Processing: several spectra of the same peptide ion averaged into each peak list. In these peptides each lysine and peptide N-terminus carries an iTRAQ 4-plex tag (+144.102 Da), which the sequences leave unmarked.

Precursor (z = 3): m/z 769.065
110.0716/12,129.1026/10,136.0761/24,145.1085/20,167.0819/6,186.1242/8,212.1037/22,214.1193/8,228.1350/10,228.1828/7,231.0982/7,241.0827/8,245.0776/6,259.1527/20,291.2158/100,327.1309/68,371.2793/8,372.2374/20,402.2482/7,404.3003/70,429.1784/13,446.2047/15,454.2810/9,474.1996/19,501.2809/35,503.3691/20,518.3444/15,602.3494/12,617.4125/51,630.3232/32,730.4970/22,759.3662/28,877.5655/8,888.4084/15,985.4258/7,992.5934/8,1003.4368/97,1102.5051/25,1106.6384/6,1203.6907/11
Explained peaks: 145.1085 tag ion, 186.1242 int. NV-CO, 212.1037 int. PN, 214.1193 int. NV, 228.1350 int. IN, 245.0776 int. ED, 259.1527 b1, 291.2158 y1, 327.1309 int. PND, 372.2374 b2, 404.3003 y2, 474.1996 int. PNDF, 501.2809 b3, 503.3691 y3, 602.3494 y9++, 617.4125 y4, 630.3232 b4, 730.4970 y5, 759.3662 b5, 877.5655 y6, 888.4084 b6, 985.4258 b7-H2O, 992.5934 y7, 1003.4368 b7, 1102.5051 b8, 1106.6384 y8, 1203.6907 y9
Sequence: NIEEEEDVPNDFINVIK [firm, 99%]
Modifications: only the fixed ones
Explained intensity: 84%

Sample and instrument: Taxon: Plasmodium falciparum. Precursors were fragmented using HCD.